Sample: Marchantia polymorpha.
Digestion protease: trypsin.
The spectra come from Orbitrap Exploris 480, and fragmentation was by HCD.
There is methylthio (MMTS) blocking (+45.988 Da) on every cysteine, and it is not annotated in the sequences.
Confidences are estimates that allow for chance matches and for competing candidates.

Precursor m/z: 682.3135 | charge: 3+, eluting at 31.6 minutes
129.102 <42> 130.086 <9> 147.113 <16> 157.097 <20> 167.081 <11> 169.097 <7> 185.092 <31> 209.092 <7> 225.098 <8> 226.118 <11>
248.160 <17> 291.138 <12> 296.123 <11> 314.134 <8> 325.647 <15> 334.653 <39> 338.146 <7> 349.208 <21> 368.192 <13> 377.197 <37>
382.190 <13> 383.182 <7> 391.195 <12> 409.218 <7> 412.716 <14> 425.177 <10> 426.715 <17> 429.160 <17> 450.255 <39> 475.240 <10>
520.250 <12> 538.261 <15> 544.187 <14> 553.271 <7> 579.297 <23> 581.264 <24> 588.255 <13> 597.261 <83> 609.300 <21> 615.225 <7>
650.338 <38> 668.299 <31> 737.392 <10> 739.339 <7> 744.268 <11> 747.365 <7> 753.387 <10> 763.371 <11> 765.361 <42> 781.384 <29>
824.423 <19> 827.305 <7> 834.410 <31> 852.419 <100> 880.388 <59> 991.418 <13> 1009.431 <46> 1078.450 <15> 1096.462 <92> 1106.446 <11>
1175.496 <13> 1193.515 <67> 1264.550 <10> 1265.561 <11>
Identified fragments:
| m/z | ion |
|---|---|
| 129.102 | y1-H2O |
| 130.086 | y1-NH3 |
| 147.113 | y1 |
| 157.097 | internal-PS-CO |
| 167.081 | internal-PS-H2O |
| 169.097 | internal-AP |
| 185.092 | internal-PS |
| 225.098 | internal-HS |
| 226.118 | b2-H2O |
| 248.160 | y2 |
| 291.138 | b5^2 |
| 296.123 | internal-PSE-H2O |
| 314.134 | internal-PSE |
| 325.647 | b6-H2O^2 |
| 334.653 | b6^2 |
| 338.146 | internal-AEH |
| 349.208 | y3 |
| 382.190 | b7-H2O^2 |
| 383.182 | y7^2 |
| 391.195 | b7^2 |
| 409.218 | internal-HSLA |
| 425.177 | internal-AEHS |
| 426.715 | b8^2 |
| 429.160 | internal-PSED |
| 450.255 | y4 |
| 475.240 | b9^2 |
| 544.187 | internal-PSEDD |
| 553.271 | a5 |
| 579.297 | y5 |
| 581.264 | b5 |
| 588.255 | y11-H2O^2 |
| 597.261 | y11^2 |
| 615.225 | internal-PSEDDA |
| 650.338 | y6 |
| 668.299 | b6 |
| 753.387 | a7 |
| 763.371 | b7-H2O |
| 765.361 | y7 |
| 781.384 | b7 |
| 824.423 | a8 |
| 834.410 | b8-H2O |
| 852.419 | b8 |
| 880.388 | y8 |
| 991.418 | y9-H2O |
| 1009.431 | y9 |
| 1078.450 | y10-H2O |
| 1096.462 | y10 |
| 1175.496 | y11-H2O |
| 1193.515 | y11 |
| 1264.550 | y12 |
| 1265.561 | y12 M+1 |
Suggested sequence: DKAEHSLAPSEDDAETTTK (prob. 0.99)
Modifications: none | Cleavages seen: 14 of 18 | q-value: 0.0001 | Order taken from the database: D1-H5